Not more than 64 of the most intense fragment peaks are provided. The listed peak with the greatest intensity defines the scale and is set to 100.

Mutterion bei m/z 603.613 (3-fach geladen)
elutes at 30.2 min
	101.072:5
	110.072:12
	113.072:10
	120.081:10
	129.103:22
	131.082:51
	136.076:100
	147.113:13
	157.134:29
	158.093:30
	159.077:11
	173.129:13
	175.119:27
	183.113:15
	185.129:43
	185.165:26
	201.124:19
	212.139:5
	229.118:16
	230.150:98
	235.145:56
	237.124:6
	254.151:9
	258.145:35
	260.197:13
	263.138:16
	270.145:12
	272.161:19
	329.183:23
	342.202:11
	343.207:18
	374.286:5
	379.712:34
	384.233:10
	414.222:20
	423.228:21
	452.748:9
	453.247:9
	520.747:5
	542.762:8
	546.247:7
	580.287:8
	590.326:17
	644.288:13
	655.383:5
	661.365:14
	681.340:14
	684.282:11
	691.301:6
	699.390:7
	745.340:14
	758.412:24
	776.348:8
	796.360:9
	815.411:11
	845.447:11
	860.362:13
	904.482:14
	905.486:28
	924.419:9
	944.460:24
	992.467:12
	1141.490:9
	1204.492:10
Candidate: [Carbamidomethyl]-TVAIYSEQDTGQM[Oxidation]HR
Chance of being right: 80%
Precursor neutral mass: 1807.817 Da
Fragment matches:
- Imm-Q, 101.072
- Imm-H, 110.072
- a1, 131.082
- Imm-Y, 136.076
- y1-17, 158.093
- b1, 159.077
- y1, 175.119
- a2, 230.150
- b2, 258.145
- b3, 329.183
- y5, 644.288
- y6-64, 681.340
- y11(2+), 684.282
- y6, 745.340
- y13(2+), 776.348
- y7, 860.362
- y10, 1204.492

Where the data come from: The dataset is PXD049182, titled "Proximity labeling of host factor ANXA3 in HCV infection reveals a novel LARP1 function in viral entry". The protease here was trypsin. The measurements used Q Exactive as the mass spectrometer and HCD for fragmentation.